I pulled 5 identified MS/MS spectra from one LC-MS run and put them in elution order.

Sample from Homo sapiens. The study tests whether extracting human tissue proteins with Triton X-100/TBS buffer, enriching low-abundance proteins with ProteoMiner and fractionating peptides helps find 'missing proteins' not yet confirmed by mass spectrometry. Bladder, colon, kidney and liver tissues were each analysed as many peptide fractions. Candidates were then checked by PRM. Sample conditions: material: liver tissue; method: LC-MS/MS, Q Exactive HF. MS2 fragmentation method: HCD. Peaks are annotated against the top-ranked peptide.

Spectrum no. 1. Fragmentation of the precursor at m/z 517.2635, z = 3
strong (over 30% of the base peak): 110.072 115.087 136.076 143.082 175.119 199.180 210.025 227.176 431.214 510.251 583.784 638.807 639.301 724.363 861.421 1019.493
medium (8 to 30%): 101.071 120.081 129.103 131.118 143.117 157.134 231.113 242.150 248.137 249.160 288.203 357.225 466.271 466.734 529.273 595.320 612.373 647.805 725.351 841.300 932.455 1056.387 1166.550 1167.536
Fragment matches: y1 175.119, y4 595.320, y5 724.363, y6 861.421, y6^2 431.214, y7 932.455, y7^2 466.734, y8 1019.493, y8^2 510.251, y9 1166.550, y9^2 583.784, b2 143.082, y10-H2O^2 638.807, y10-NH3^2 639.301, a2 115.087, internal-IQ 242.150, immonium Q 101.071, immonium H 110.072, immonium F 120.081, immonium Y 136.076
Proposed sequence: AAIQFSAHEEYKR (prob. 0.99)
Calculated monoisotopic mass: 1548.7685 Da; From protein: Mitochondrial coenzyme A transporter SLC25A42 (SLC25A42, Q86VD7); Taxon: Homo sapiens

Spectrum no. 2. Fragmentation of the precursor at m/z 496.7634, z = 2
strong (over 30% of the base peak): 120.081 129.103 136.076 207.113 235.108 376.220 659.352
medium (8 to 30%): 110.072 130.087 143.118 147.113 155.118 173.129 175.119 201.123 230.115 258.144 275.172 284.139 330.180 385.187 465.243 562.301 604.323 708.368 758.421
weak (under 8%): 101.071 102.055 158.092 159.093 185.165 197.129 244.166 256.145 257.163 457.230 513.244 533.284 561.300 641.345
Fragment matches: y1 147.113, y2 275.172, y3 376.220, y4 562.301, y5 659.352, y5^2 330.180, y6 758.421, b2 235.108, y1-H2O 129.103, y1-NH3 130.087, y2-H2O 257.163, y2-NH3 258.144, y5-H2O 641.345, a2 207.113, internal-VP 197.129, internal-TQ 230.115, internal-PW-CO 256.145, internal-PW 284.139, internal-PWT 385.187, internal-PWTQ 513.244, immonium Q 101.071, immonium Y 136.076, immonium W 159.093
Proposed sequence: YAVPWTQK (prob. 0.99)
Calculated monoisotopic mass: 991.5127 Da; From protein: UDP-glucuronosyltransferase 1A4 (UGT1A4, P22310); Taxon: Homo sapiens

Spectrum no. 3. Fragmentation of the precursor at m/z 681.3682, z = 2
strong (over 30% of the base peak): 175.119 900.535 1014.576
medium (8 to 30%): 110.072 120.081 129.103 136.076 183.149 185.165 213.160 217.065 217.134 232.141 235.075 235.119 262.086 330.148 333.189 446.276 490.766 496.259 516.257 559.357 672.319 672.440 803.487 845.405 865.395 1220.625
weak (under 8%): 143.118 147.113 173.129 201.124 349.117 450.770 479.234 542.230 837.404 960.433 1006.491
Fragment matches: y1 175.119, y2 232.141, y3 333.189, y4 446.276, y5 559.357, y6 672.440, y7 803.487, y8 900.535, y8^2 450.770, y9 1014.576, b2 201.124, b3-H2O 330.148, b5-NH3 542.230, a2 173.129, internal-SM(ox)-H2O 217.065, internal-SM(ox) 235.075, internal-M(ox)N 262.086, internal-SM(ox)N 349.117
Proposed sequence: LSM(ox)NPMLLLTGR (prob. 0.99)
Calculated monoisotopic mass: 1360.7207 Da; From protein: Alcohol dehydrogenase 1A (ADH1A, P07327); Taxon: Homo sapiens

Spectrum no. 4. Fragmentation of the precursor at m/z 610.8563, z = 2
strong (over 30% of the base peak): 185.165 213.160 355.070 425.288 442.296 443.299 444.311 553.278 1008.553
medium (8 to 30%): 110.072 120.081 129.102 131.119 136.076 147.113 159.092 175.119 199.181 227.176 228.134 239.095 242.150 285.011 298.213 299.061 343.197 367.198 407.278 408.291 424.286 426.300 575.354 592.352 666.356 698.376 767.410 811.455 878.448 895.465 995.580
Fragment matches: y1 147.113, y3 367.198, y4 553.278, y5 666.356, y6 767.410, y7 895.465, y8 1008.553, b2 213.160, y1-H2O 129.102, y7-NH3 878.448, a2 185.165, internal-LQT 343.197, immonium Y 136.076, immonium W 159.092
Proposed sequence: LVLQTIWGYK (prob. 0.99)
Calculated monoisotopic mass: 1219.6965 Da; From protein: Catenin delta-1 (CTNND1, O60716); Taxon: Homo sapiens

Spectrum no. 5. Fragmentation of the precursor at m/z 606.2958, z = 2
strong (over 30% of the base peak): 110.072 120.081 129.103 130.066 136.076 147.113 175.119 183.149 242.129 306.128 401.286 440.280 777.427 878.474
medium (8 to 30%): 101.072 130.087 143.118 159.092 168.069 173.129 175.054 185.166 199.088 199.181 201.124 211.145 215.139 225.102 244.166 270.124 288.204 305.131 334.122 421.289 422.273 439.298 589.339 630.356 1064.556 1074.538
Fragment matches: y1 175.119, y2 288.204, y3 401.286, y5 630.356, y6 777.427, y7 878.474, y8 1064.556, b2 334.122, b2-CH4SO 270.124, a2 306.128, immonium F 120.081, immonium W 159.092
Proposed sequence: M(ox)WTFNDILR (prob. 0.99)
Calculated monoisotopic mass: 1210.5805 Da; From protein: UDP-glucuronosyltransferase 2B4 (UGT2B4, P06133); Taxon: Homo sapiens